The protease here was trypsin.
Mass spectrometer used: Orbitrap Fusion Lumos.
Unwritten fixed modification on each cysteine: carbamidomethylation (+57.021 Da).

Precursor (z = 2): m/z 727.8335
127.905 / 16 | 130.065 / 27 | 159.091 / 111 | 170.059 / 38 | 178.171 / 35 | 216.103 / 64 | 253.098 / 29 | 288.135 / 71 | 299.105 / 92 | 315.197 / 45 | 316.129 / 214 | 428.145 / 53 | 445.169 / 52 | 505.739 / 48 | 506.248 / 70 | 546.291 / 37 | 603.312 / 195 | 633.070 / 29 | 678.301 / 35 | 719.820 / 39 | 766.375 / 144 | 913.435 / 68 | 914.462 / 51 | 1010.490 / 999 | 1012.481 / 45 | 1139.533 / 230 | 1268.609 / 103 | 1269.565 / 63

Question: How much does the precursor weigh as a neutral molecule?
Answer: 1453.652 Da = 2 × (m/z − 1.00728).

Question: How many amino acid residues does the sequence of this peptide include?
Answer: 13 residues long.

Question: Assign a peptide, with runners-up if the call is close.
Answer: WEEPFYGGSSPAK
Confidence in the match: high
Competing matches: none

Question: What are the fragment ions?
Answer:
m/z 315.197: y3
m/z 546.291: y6
m/z 603.312: y7
m/z 766.375: y8
m/z 913.435: y9
m/z 1010.490: y10
m/z 1139.533: y11
m/z 316.129: b2
m/z 445.169: b3
m/z 288.135: a2
m/z 159.091: imm. W

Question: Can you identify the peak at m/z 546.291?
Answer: That peak, m/z 546.291, is y6: the last 6 residues (GSSPAK), charge 1+.

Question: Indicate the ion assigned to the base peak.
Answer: For m/z 1010.490, the assignment is y10: the last 10 residues (PFYGGSSPAK), charge 1+.

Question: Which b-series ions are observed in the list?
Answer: b2 and b3.

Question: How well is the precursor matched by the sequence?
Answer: Error +0.7 ppm vs. calculated m/z 727.8330.